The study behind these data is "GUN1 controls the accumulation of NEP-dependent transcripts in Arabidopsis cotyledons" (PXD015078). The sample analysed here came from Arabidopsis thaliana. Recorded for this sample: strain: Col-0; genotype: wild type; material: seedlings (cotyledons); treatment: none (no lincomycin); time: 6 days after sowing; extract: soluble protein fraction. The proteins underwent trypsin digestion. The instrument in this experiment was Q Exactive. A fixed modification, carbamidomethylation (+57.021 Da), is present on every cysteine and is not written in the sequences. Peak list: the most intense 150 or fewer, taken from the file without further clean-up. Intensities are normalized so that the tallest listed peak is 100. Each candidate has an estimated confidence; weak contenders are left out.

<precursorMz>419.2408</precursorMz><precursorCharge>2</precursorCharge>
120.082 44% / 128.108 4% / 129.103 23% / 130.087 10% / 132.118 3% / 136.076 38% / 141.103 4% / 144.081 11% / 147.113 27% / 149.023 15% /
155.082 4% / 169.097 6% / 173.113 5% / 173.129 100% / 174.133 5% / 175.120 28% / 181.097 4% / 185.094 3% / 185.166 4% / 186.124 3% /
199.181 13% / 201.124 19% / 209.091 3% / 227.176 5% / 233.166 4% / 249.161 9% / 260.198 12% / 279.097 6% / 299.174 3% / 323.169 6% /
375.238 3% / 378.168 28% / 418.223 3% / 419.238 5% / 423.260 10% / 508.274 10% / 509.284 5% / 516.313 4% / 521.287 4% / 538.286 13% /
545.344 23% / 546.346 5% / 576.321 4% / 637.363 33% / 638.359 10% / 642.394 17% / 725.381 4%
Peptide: SLVDYIK, probability 0.98
Modifications: none
Monoisotopic mass: 836.4644 Da
Bond coverage: 5 of 6
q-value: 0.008
Source protein: Methylthioribose kinase (MTK, Q9C6D2)
Taxon: Arabidopsis thaliana
Residues the ladder does not order: S1-L2
Identified fragments: 129.103 -> y1-18; 130.087 -> y1-17; 136.076 -> imm. Y; 147.113 -> y1; 173.129 -> a2; 174.133 -> a2 M+1; 201.124 -> b2; 260.198 -> y2; 279.097 -> int DY; 378.168 -> int VDY; 419.238 -> precursor^2; 423.260 -> y3; 538.286 -> y4; 637.363 -> y5